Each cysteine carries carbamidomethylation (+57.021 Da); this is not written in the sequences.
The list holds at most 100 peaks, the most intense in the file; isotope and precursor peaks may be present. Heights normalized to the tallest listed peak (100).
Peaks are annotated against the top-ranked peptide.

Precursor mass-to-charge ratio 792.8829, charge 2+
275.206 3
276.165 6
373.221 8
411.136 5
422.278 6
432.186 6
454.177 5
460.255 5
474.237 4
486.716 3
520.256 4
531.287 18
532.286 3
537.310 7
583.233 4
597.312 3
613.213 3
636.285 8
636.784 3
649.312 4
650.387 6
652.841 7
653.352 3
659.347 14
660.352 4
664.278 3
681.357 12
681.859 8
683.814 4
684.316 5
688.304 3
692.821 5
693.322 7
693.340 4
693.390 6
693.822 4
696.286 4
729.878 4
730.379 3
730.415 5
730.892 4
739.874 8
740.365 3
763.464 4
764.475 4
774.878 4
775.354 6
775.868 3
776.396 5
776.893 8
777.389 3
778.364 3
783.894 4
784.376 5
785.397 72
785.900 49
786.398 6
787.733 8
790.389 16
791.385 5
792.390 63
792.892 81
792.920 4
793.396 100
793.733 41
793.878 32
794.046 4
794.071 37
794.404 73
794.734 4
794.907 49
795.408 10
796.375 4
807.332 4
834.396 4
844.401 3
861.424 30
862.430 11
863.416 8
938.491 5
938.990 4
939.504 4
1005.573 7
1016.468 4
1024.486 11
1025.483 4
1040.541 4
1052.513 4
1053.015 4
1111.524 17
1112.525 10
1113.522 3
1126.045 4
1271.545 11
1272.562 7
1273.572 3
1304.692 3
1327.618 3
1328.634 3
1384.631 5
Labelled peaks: 373.221 y3+, 411.136 int(CSY), 460.255 y4+, 474.237 b4+, 531.287 y5+, 532.286 y5+ isotope, 636.285 y11++, 636.784 y11++ isotope, 659.347 y6+, 660.352 y6+ isotope, 683.814 y12-H2O++, 684.316 y12-NH3++, 692.821 y12++, 693.322 y12++ isotope, 693.822 y12++ 2nd isotope, 784.376 precursor-NH3++, 790.389 y7+, 791.385 y7+ isotope, 844.401 y8-NH3+, 861.424 y8+, 862.430 y8+ isotope, 1024.486 y9+, 1025.483 y9+ isotope, 1111.524 y10+, 1112.525 y10+ isotope, 1113.522 y10+ 2nd isotope, 1271.545 y11+, 1384.631 y12+
Likeliest peptide: TVLCSYAMQASTPR
Confidence: high, 99%
Formula: C66H109N19O22S2; Theoretical neutral mass: 1583.7436 Da; Intensity explained: 20%; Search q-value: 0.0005; Measured neutral mass: 1583.751 Da

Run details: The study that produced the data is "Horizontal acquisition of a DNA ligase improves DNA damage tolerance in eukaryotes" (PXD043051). Taxonomy: Adineta vaga. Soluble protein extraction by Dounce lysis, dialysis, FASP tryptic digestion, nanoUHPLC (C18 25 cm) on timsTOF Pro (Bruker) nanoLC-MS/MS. Sample details: material: whole animal soluble protein extract. Cleavage enzyme: trypsin. Data were collected on timsTOF Pro.